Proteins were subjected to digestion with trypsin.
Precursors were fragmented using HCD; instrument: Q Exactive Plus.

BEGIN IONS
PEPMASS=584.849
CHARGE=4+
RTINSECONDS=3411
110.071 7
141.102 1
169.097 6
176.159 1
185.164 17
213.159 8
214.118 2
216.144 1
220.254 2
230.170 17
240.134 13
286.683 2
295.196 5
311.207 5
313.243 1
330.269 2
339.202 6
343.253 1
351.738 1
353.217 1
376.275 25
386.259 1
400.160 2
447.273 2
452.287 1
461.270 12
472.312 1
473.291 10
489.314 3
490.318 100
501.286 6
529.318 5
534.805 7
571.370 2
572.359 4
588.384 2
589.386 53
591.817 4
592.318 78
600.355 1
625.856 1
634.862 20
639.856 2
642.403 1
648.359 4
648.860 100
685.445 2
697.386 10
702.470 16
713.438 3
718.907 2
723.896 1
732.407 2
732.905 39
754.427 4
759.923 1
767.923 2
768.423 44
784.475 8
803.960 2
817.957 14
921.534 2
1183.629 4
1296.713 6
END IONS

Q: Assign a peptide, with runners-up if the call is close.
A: [TMT6plex]-IADLAAHFDIPAAVLVNK[TMT6plex] [0.99]

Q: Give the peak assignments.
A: 110.071 [immonium H], 141.102 [int. PA-CO], 169.097 [int. PA], 185.164 [int. VL-CO], 213.159 [int. VL], 214.118 [int. VN], 230.170 [cleaved tag], 240.134 [int. PAA], 286.683 [y3-NH3++], 295.196 [y3++], 339.202 [int. PAAV], 343.253 [b1], 351.738 [y4++], 353.217 [int. IPAA], 376.275 [y1], 400.160 [int. HFD], 452.287 [int. PAAVL], 461.270 [b7++], 472.312 [y7++], 473.291 [y2-NH3], 490.318 [y2], 529.318 [b3], 534.805 [b8++], 572.359 [y3-NH3], 589.386 [y3], 592.318 [b9++], 639.856 [b10-H2O++], 642.403 [b4], 648.860 [b10++], 685.445 [y4-NH3], 697.386 [b11++], 702.470 [y4], 713.438 [b5], 723.896 [b12-H2O++], 732.905 [b12++], 768.423 [b13++], 784.475 [b6], 803.960 [y13-NH3++], 817.957 [b14++], 921.534 [b7], 1183.629 [b9], 1296.713 [b10]